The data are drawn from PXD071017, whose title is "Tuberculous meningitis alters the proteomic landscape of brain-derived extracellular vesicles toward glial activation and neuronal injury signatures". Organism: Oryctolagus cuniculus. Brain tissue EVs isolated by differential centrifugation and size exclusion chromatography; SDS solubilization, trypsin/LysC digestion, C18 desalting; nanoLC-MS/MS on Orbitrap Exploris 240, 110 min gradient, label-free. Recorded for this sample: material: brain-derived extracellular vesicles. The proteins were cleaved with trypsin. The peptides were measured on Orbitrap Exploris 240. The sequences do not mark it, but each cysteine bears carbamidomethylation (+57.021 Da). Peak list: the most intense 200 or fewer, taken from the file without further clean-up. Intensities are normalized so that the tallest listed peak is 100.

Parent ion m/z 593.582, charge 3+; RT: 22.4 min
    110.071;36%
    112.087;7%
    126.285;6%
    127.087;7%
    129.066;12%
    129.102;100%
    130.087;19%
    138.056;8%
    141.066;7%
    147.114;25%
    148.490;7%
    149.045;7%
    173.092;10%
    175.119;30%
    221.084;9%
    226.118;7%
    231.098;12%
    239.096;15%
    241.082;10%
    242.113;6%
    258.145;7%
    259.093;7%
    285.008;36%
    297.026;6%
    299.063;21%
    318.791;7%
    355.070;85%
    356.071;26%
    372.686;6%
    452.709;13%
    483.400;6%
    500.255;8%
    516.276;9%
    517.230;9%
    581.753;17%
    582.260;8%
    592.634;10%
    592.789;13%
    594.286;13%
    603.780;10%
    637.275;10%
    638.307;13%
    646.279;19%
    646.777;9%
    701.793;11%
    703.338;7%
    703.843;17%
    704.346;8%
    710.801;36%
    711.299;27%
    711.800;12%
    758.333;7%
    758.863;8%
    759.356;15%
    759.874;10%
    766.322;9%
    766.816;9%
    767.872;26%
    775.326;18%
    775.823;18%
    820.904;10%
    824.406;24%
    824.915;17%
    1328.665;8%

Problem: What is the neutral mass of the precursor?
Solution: M = (m/z − 1.00728) × 3 = 1777.724 Da.

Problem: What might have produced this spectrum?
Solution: AGTEEEEEEEEEGRR, near certain, 99%

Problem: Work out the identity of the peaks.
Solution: 112.087 [R-NH3 immonium] | 129.066 [b2+] | 175.119 [y1+] | 452.709 [y7++] | 500.255 [y4-NH3+] | 517.230 [y8++] | 581.753 [y9++] | 582.260 [y9++ 13C] | 637.275 [y10-H2O++] | 646.279 [y10++] | 646.777 [y10++ 13C] | 701.793 [y11-H2O++] | 710.801 [y11++] | 711.299 [y11++ 13C] | 711.800 [y11++ 13C2] | 758.333 [y6-NH3+] | 766.322 [y12-H2O++] | 775.326 [y12++] | 775.823 [y12++ 13C]